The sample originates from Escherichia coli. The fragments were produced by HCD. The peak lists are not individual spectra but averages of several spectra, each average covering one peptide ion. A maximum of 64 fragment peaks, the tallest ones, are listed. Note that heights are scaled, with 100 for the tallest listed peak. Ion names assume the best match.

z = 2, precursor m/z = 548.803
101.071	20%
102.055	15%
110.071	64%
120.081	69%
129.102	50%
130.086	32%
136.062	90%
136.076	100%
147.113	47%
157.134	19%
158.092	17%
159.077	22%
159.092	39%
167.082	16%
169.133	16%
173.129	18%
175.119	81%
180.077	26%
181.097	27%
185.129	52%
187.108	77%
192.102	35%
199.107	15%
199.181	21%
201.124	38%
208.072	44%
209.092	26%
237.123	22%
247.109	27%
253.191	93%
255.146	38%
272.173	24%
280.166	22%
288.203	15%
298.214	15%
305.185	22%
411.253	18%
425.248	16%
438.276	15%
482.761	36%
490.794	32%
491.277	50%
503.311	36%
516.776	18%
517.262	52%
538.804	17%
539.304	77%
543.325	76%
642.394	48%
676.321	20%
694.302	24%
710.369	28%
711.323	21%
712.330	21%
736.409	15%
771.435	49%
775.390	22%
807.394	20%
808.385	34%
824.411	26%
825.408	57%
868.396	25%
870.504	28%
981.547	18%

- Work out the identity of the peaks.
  {"y1 +R": 175.119, "y2 +P": 272.173, "y5 +SAL": 543.325, "y6 +V": 642.394, "y7 +E": 771.435, "y8 +V": 870.504, "y1-NH3": 158.092, "y2-NH3": 255.146, "y4-H2O": 438.276, "b2-H2O": 209.092, "a1": 102.055, "a2": 199.107}

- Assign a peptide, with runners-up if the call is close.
  EPVEVSALPR, confident

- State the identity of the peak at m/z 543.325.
  Identity of m/z 543.325: y5 - the last 5 residues (SALPR), charge 1+.